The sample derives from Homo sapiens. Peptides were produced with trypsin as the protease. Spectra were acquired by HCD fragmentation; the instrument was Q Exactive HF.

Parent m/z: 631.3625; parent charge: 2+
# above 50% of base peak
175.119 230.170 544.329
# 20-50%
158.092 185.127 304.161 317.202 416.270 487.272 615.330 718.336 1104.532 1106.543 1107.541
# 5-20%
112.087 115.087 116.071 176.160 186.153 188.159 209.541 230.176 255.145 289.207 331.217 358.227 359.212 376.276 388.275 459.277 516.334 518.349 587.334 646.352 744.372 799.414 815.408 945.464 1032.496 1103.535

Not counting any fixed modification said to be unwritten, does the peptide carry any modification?
Yes. Mods: a TMT 6/10/11-plex tag on the N-terminus and a TMT 6/10/11-plex tag on K7.

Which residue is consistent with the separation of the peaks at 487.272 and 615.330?
A gap of 128.058 fits glutamine (Q), residue mass 128.059.

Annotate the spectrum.
m/z 230.170: tag ion
m/z 615.330: b(3)
m/z 487.272: b(2)
m/z 744.372: b(4)
m/z 587.334: a(3)
m/z 376.276: y(1)
m/z 358.227: b(1)
m/z 518.349: y(3)
m/z 459.277: a(2)
m/z 815.408: b(5)

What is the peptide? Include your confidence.
[TMT6plex]-QEQEAAK[TMT6plex]
Match probability: 0.99

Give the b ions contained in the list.
b1, b2, b3, b4 and b5.

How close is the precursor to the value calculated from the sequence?
The m/z should be 631.3613 in theory, so the error is +2.0 ppm.